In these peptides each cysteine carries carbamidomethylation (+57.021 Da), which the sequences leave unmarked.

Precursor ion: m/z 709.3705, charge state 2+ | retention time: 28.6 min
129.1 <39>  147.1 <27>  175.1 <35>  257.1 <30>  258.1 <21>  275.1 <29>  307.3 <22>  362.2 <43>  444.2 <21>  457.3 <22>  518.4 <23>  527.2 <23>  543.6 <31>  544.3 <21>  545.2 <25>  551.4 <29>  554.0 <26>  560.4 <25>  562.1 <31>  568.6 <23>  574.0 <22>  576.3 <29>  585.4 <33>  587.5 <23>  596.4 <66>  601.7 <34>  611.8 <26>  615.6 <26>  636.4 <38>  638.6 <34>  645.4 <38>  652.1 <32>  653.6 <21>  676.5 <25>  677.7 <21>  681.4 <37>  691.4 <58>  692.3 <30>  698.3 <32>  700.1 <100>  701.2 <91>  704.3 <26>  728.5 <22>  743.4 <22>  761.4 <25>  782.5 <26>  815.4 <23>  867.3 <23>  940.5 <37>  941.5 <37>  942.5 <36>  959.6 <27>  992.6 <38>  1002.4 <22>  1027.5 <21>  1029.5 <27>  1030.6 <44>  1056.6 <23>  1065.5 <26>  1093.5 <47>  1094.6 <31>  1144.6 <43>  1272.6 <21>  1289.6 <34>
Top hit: KPVTSTLEHYDK
Estimated confidence: 99%
Other candidates: n/a
Mods: none | Elemental formula: C63H100N16O21 | Calculated monoisotopic mass: 1416.7249 Da | Matched intensity: 29% | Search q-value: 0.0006 | Residues whose order the peaks leave open: P2-V3, S5-L7, H9-D11
Fragment matches: y1-H2O at 129.1 | y1 at 147.1 | b3-H2O at 307.3 | y4-H2O at 544.3 | y4-NH3 at 545.2 | y4 at 562.1 | b11(2+) or y11-H2O(2+) at 636.4 | y11(2+) at 645.4 | y5 at 691.4 | y5 iso1 at 692.3 | precursor-H2O(2+) at 700.1 | y8 at 992.6 | y9 at 1093.5 | y9 iso1 at 1094.6 | y11-NH3 at 1272.6 | y11 at 1289.6

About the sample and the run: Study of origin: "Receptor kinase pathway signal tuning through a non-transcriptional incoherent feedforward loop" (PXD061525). This one is from Arabidopsis thaliana. Enzyme used for proteolysis: trypsin. MS/MS acquired on Orbitrap Fusion. The fragment scans are low resolution (about ±0.5 m/z).